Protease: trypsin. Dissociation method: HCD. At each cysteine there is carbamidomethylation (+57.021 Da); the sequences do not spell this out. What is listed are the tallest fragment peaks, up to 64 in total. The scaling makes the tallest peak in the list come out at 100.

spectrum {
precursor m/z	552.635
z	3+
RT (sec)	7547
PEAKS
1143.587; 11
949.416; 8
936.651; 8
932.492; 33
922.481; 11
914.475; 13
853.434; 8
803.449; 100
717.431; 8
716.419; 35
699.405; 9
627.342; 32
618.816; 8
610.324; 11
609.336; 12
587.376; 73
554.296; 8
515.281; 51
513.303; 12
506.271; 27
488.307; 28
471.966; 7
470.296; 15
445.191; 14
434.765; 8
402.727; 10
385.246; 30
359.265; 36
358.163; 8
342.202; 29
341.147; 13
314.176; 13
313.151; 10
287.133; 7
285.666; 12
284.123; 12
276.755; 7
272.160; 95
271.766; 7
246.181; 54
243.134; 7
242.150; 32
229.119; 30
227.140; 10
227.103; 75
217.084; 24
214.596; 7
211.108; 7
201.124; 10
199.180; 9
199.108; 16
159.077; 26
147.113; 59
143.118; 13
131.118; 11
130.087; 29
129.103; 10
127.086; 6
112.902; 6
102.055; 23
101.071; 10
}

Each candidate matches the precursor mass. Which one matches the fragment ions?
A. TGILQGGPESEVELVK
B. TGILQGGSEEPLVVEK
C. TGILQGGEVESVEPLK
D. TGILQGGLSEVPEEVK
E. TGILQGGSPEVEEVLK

Candidate A.

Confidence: 99%
Fragment matches: y7 at 803.449 | b3 at 272.160 | int. PE at 227.103 | y5 at 587.376 | y1 at 147.113 | y2 at 246.181 | y9 2+ at 515.281 | y3 at 359.265 | y6 at 716.419 | y8 at 932.492 | b7 at 627.342 | int. LQ at 242.150 | b4 at 385.246 | int. EV at 229.119 | y1-NH3 at 130.087 | int. VEL at 342.202 | y4 at 488.307 | y9-H2O 2+ at 506.271 | b2 at 159.077 | int. ES at 217.084 | immonium E at 102.055 | int. PE-CO at 199.108 | y4-H2O at 470.296 | int. ESEV at 445.191 | y8-H2O at 914.475 | int. GGPE at 341.147 | int. GPE at 284.123 | b7-H2O at 609.336 | b5 at 513.303 | y11 at 1143.587 | b7-NH3 at 610.324 | immonium Q at 101.071 | y1-H2O at 129.103 | int. EV-CO at 201.124 | int. EVE at 358.163 | b9 at 853.434 | int. EV-H2O at 211.108 | int. EL at 243.134